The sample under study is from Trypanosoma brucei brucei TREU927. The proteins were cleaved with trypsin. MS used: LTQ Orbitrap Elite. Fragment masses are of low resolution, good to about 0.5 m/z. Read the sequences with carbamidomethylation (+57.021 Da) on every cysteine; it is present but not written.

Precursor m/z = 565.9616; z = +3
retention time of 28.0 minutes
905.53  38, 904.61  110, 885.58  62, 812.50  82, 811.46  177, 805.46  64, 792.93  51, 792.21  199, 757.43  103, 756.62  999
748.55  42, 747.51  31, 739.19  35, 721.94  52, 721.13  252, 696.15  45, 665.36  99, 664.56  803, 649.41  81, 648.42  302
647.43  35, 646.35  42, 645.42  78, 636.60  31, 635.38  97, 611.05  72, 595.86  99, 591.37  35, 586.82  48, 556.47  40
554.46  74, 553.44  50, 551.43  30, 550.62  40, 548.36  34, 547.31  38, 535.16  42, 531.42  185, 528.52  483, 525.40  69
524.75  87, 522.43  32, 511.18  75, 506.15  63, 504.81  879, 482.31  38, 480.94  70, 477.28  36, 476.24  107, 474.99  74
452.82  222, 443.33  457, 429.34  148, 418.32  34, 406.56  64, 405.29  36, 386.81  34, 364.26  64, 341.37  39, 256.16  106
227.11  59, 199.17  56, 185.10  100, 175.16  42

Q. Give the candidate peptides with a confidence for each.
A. LAALHELHYGDAVMR
Confidence: 0.99

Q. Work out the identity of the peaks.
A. y13^2 (756.62), y13^3 (504.81), y11^2 (664.56), y14^3 (528.52), b8^2 (443.33), y6 (648.42), y12^2 (721.13), y14^2 (792.21), y9^2 (531.42), y7 (811.46), y4 (476.24), b3 (256.16), b2 (185.10), y10^2 (595.86), b6 (635.38), b9^2 (524.75), y7 M+1 (812.50), y6 M+1 (649.41), b8 (885.58), b10^2 (553.44), b7 (748.55), y1 (175.16), y3 (405.29), y4 M+1 (477.28), y5 (591.37)